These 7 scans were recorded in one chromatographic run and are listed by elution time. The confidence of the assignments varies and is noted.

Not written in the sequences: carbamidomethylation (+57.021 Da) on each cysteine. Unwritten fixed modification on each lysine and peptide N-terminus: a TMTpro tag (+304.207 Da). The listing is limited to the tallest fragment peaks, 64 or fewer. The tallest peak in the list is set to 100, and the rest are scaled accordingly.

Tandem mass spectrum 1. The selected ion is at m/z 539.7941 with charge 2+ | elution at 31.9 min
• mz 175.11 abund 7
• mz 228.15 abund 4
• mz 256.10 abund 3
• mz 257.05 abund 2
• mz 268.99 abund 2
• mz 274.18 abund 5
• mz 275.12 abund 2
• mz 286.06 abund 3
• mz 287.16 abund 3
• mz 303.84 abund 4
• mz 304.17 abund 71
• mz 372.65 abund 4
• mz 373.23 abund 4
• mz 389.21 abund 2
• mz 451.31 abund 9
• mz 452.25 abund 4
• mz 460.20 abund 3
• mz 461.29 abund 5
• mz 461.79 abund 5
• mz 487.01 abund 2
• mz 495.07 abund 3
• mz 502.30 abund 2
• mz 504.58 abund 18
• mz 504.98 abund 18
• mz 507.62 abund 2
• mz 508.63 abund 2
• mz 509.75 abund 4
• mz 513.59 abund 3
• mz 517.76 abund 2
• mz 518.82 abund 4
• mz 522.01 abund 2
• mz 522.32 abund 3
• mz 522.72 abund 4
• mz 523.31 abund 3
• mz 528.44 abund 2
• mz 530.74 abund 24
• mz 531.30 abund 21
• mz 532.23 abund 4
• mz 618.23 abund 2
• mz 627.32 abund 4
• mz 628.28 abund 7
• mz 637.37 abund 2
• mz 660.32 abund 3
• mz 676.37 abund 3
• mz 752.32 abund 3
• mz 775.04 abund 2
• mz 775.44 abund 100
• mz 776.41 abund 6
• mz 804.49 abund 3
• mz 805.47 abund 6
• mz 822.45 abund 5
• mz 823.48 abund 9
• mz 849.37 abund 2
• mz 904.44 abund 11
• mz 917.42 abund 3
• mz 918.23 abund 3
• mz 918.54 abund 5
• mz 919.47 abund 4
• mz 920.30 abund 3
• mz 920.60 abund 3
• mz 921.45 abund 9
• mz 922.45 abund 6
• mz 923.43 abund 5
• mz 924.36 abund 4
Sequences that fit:
* GVAGADER (0.50)
Identified fragments:
ion	m/z
y1	175.11
y2	304.17
b2	461.29
b5	660.32
b6	775.44
b7	904.44
y2-NH3	287.16
precursor-H2O^2	530.74
b6 M+1	776.41

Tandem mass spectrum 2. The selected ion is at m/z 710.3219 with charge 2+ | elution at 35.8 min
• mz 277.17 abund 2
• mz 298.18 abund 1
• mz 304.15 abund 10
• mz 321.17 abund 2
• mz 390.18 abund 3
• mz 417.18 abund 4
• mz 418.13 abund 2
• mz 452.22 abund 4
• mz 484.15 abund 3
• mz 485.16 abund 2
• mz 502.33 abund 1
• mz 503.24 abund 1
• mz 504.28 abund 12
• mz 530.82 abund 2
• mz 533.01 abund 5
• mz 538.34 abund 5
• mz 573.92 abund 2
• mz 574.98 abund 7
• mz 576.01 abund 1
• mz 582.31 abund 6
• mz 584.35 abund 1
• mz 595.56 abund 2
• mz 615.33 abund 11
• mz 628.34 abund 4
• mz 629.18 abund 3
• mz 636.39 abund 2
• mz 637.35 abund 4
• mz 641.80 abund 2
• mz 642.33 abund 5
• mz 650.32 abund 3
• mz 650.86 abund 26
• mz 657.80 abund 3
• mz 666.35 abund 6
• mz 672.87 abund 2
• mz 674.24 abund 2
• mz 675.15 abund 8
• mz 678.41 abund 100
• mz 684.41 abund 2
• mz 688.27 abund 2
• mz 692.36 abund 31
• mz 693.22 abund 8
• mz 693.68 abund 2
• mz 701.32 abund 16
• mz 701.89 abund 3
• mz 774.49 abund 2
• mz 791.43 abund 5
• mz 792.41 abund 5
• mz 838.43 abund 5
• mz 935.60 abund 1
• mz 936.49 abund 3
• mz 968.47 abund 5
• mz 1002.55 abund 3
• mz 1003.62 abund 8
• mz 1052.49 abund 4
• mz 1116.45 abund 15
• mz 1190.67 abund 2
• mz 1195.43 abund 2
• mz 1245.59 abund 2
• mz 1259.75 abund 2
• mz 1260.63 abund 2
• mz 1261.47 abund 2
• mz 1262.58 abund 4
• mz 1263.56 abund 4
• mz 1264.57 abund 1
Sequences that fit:
* M[+15.9949]PSSDYDER (0.55)
Identified fragments:
ion	m/z
y2	304.15
y4	582.31
y8	968.47
b1	452.22
b3	636.39
b5	838.43
b7	1116.45
precursor-H2O^2	701.32

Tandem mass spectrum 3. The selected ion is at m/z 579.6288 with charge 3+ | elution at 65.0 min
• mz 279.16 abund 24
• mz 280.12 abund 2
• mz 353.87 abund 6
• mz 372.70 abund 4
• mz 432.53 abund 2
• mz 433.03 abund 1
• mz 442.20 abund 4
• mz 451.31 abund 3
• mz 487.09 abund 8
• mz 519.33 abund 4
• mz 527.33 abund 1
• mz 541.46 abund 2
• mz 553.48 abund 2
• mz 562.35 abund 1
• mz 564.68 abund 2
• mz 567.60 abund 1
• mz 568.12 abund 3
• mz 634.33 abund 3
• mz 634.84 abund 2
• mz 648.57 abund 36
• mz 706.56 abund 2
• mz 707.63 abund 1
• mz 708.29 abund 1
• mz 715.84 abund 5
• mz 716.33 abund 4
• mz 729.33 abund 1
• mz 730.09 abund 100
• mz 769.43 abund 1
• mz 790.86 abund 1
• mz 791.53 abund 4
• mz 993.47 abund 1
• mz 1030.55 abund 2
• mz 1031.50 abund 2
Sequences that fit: no reliable match

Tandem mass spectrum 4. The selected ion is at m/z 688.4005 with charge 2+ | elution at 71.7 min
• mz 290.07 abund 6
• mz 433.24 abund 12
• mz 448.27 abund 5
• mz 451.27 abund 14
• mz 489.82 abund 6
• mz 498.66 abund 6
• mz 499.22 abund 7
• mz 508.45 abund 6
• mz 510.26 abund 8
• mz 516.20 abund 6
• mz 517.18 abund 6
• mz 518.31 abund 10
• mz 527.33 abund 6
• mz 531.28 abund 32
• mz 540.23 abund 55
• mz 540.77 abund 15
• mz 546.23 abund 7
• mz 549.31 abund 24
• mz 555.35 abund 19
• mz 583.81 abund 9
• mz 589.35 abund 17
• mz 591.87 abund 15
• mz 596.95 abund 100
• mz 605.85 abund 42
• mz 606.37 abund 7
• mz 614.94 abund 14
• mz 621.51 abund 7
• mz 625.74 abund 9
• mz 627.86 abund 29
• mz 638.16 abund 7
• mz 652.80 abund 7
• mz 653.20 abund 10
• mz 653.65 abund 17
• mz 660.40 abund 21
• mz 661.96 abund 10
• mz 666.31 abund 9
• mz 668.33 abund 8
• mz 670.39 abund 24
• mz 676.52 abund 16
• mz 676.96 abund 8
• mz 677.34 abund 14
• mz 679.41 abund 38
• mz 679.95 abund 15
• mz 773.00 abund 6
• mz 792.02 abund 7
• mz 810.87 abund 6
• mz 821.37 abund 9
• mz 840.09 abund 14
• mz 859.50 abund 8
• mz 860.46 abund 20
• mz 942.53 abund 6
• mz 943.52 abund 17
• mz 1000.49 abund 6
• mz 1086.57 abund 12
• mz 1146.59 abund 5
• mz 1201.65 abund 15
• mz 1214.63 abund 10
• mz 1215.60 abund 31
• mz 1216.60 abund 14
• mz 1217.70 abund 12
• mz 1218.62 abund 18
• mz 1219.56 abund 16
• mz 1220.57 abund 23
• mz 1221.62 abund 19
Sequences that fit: no reliable match

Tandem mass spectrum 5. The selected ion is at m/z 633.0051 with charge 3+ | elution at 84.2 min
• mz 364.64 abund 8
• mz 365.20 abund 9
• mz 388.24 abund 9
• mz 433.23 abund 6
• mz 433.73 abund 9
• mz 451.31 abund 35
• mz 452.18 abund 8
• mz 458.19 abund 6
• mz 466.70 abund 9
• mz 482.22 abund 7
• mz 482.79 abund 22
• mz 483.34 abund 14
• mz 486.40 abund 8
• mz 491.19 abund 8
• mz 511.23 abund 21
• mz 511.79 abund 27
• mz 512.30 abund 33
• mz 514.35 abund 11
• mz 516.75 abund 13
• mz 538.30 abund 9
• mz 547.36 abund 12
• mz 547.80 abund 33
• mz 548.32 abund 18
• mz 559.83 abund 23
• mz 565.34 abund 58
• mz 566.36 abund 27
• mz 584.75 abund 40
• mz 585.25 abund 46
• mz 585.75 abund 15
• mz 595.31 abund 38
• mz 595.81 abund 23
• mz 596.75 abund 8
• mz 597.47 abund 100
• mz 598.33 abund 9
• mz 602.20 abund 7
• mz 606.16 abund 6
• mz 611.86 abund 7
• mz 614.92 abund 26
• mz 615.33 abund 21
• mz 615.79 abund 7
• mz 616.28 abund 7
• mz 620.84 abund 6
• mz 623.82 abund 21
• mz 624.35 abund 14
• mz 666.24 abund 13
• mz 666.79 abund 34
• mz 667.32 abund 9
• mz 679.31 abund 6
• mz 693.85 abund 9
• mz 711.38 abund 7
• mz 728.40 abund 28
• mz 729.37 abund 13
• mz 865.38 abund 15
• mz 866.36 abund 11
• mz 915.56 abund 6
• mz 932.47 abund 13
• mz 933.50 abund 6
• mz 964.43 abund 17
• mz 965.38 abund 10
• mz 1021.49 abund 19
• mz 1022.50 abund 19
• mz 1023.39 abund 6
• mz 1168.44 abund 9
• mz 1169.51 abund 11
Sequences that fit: no confident match

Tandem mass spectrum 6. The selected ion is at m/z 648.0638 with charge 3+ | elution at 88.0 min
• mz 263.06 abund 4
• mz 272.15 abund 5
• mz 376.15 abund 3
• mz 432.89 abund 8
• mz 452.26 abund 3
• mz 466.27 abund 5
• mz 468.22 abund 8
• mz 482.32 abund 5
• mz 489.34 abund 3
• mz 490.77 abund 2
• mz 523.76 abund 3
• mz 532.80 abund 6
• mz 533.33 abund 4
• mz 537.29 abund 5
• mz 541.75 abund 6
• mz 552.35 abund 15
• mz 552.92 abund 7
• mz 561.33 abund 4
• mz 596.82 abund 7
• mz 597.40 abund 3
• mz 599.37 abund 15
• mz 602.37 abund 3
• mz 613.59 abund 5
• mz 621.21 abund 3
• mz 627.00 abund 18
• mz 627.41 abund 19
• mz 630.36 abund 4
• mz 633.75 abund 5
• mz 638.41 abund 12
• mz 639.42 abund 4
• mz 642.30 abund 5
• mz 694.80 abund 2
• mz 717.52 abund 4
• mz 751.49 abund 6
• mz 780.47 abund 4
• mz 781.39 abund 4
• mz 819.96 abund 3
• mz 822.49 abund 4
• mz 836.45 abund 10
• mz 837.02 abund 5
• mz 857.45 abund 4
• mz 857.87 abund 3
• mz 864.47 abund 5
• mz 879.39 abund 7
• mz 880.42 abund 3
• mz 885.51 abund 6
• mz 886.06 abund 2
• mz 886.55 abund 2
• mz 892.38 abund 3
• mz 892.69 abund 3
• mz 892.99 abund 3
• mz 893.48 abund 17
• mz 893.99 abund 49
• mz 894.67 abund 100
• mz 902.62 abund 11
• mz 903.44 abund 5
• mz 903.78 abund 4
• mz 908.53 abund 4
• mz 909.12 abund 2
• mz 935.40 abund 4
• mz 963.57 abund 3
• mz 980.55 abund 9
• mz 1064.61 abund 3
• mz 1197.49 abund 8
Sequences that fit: none found

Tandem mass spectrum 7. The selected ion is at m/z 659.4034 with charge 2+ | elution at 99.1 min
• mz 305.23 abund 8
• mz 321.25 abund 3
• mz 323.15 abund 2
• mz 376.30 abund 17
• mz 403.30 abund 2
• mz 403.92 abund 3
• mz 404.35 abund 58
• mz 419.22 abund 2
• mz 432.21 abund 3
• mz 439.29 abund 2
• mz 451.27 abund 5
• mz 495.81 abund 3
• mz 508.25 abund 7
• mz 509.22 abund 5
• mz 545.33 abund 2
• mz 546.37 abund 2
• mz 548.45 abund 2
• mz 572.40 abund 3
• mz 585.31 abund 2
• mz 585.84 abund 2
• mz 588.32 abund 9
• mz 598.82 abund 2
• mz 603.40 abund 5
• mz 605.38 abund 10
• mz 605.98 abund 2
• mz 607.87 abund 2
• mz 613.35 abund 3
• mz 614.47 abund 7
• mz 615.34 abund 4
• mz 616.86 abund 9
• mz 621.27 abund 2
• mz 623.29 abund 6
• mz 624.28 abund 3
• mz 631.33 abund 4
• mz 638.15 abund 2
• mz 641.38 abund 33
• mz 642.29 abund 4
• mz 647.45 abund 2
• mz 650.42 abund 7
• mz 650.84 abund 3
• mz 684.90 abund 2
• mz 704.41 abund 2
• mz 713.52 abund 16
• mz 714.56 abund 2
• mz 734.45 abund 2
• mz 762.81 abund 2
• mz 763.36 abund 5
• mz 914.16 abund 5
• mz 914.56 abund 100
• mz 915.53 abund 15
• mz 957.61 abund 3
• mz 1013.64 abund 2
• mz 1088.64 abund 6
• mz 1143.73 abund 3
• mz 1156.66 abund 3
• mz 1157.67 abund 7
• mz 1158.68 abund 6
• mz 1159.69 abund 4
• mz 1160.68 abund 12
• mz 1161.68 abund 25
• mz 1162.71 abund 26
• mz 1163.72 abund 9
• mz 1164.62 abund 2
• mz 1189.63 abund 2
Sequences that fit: unknown

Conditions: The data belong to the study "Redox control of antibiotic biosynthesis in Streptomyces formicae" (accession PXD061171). Biological source: Streptomyces formicae. Sample conditions: material: whole-cell biomass; medium: SFM agar; time: 5 days growth. The peptides result from digestion with trypsin. The peptide ions were fragmented by CID; the mass spectrometer was Orbitrap Eclipse. Fragments were measured at unit resolution, so match them within 0.5 m/z.